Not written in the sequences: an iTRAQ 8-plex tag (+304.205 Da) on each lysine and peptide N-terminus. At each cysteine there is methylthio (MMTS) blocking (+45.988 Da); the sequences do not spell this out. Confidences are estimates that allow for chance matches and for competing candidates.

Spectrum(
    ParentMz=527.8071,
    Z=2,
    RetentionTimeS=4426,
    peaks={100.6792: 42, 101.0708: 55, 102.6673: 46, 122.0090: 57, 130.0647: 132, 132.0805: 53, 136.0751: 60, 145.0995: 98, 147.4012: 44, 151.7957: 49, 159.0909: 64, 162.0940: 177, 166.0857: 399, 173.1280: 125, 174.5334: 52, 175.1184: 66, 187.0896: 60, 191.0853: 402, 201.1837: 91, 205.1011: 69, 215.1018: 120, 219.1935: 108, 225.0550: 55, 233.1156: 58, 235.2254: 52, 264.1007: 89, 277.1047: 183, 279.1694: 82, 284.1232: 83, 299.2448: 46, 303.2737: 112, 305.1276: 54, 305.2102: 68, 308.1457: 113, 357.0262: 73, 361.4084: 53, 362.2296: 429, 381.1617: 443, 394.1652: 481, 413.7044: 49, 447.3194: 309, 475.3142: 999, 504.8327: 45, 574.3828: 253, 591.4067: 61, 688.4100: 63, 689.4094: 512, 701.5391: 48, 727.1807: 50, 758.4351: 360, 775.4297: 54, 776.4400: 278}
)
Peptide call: GIVDSLF
Probability: 99%
Next best: none in contention
Calculated mass: 1053.6013 Da
Precursor mass error: -1.6 ppm
Intensity explained: 48%
Cleavages seen: 6 of 6
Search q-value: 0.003
Precursor neutral mass: 1053.600 Da
Residues whose order the peaks leave open: none
Explained peaks: y1 at 166.0857 | int(VD) at 215.1018 | y2 at 279.1694 | tag ion at 305.2102 | b1 at 362.2296 | a2 at 447.3194 | b2 at 475.3142 | b3 at 574.3828 | b4 at 689.4094 | b5-H2O at 758.4351 | b5 at 776.4400

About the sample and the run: The sample originates from Triticum aestivum. Recorded for this sample: strain: near-isogenic line pair qDSI.4B.1-8; material: flag leaf; time: 7 days after anthesis; fraction: 8. enzyme=trypsin. Mass spectrometer used: Q Exactive HF.